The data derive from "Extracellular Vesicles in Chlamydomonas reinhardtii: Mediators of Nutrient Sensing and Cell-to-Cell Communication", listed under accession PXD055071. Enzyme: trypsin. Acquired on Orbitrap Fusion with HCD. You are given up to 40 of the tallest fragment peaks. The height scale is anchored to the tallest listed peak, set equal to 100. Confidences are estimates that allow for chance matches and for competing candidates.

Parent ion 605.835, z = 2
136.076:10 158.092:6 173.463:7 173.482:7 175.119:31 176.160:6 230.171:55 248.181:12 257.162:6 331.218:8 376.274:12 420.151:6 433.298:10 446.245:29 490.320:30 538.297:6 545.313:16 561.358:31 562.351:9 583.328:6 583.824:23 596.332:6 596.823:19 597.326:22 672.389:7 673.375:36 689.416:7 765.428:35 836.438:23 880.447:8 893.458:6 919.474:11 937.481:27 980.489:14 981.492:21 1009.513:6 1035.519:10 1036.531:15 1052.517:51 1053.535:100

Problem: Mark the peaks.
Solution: 136.076 immonium Y, 158.092 y1-NH3, 175.119 y1, 230.171 cleaved tag, 257.162 y2-NH3, 331.218 b1, 446.245 b2, 538.297 y4, 545.313 b3, 596.823 precursor-H2O^2, 597.326 precursor-NH3^2, 673.375 b4, 765.428 y6, 836.438 b5, 880.447 y7, 919.474 b6-H2O, 937.481 b6

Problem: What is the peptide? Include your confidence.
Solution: (tmt)-TDVQYTVR
Chance of being right: 99%

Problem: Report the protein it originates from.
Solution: TOG domain-containing protein (CHLRE_01g015600v5, A0A2K3E5R0), residues 1894 to 1901.

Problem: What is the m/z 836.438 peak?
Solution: mz=836.438; ion=b5; description=the first 5 residues (TDVQY), charge 1+

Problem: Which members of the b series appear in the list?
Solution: b1, b2, b3, b4, b5 and b6.

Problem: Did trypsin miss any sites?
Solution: No, none.